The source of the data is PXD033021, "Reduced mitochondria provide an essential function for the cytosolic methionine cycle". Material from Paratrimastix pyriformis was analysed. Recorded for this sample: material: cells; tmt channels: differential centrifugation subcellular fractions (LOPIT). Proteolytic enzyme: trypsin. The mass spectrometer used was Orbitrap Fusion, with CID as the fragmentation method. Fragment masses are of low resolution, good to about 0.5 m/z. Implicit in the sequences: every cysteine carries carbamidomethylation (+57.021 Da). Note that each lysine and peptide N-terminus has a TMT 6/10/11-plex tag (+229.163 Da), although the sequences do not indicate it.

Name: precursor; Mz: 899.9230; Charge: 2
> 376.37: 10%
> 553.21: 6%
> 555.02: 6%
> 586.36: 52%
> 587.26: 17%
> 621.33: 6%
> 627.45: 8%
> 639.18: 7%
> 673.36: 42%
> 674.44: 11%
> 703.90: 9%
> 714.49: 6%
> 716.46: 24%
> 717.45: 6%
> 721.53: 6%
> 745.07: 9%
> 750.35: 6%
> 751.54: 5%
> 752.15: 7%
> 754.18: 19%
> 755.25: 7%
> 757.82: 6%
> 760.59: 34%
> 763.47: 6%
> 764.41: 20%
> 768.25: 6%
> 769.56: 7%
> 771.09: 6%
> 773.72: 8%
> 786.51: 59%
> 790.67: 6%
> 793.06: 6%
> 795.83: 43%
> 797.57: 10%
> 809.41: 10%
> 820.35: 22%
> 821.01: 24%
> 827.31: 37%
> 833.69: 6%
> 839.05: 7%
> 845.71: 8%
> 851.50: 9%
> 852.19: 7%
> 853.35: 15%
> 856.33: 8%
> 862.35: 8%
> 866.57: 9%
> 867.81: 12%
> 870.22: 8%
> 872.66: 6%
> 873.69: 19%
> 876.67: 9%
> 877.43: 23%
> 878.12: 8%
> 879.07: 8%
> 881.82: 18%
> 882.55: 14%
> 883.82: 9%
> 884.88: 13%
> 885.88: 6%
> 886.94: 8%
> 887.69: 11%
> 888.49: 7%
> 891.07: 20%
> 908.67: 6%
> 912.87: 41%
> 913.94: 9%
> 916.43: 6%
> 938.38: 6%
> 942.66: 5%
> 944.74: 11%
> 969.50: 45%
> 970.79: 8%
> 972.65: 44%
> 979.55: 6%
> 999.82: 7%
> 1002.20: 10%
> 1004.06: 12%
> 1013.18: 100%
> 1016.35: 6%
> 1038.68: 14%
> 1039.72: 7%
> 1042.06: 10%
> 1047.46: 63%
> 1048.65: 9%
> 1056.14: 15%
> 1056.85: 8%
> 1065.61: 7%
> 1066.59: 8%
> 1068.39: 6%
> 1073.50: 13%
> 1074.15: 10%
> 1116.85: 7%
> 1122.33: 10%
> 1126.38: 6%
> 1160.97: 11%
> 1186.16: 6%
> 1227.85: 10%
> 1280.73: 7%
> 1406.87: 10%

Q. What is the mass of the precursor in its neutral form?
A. (m/z − 1.00728) × 2 = 1797.831 Da.

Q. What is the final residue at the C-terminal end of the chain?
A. G, that is, glycine.

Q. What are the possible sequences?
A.
- DNLTLWTSDMTTDG, 99%

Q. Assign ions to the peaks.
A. 621.33 [y6-H2O], 639.18 [y6], 673.36 [b4], 674.44 [b4+i], 769.56 [b5-NH3], 786.51 [b5], 827.31 [y8], 891.07 [prec-H2O(2+)], 972.65 [b6], 1013.18 [y9], 1073.50 [b7], 1126.38 [y10], 1406.87 [b10]

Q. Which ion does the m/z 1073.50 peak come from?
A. m/z 1073.50 is assigned as b7, that is, the first 7 residues (DNLTLWT), charge 1+.

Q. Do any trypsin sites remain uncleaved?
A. None were missed.

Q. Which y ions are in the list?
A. y6, y8, y9 and y10.

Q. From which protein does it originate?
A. 14-3-3 protein epsilon (PAPYR_2795, A0ABQ8UP39), residues 228 to 241.